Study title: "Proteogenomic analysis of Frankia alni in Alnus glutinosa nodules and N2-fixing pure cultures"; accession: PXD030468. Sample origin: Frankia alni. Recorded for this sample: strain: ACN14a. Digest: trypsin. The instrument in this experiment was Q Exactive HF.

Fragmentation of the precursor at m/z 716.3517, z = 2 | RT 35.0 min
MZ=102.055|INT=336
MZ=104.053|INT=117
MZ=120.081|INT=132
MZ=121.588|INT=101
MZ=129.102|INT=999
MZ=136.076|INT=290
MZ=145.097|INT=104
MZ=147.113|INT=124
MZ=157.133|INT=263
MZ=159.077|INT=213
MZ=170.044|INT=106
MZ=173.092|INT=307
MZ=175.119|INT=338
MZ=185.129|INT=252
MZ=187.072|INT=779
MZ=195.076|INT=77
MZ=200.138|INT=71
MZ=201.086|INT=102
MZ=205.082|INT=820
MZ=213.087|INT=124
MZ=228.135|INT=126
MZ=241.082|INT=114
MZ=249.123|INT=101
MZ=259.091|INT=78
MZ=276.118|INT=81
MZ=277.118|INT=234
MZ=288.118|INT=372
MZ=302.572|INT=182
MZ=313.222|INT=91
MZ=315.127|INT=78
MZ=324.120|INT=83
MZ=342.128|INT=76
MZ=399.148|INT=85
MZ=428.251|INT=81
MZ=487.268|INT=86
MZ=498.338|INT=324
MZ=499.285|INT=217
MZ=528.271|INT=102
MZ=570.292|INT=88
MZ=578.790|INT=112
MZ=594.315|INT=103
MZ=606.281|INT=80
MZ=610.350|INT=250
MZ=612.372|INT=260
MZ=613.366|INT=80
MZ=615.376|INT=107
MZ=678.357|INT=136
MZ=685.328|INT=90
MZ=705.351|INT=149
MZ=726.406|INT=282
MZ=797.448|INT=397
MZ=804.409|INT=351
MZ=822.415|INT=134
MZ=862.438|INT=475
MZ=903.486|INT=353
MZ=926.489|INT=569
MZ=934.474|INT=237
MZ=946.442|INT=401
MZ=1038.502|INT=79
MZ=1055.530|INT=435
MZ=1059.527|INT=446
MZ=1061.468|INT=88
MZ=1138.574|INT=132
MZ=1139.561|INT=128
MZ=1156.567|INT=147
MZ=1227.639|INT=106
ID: KALDALNAEETADA
Estimated probability: 99%
Alternative assignments: none in contention
Monoisotopic mass: 1430.6889 Da
Matched intensity: 40%
Backbone bonds with an ion: 11 of 13
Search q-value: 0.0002
Taxon: Frankia alni
Order not shown by the fragments: K1-A2, D13-A14
Fragment assignments: 102.055: immonium E; 187.072: y2-H2O; 200.138: b2; 205.082: y2; 276.118: y3; 288.118: int. TAD; 313.222: b3; 315.127: int. NAE; 428.251: b4; 499.285: b5; 528.271: b10++; 570.292: b11-NH3++; 578.790: b11++; 612.372: b6; 726.406: b7; 797.448: b8; 926.489: b9; 1038.502: b10-NH3; 1055.530: b10; 1138.574: b11-H2O; 1139.561: b11-NH3; 1156.567: b11; 1227.639: b12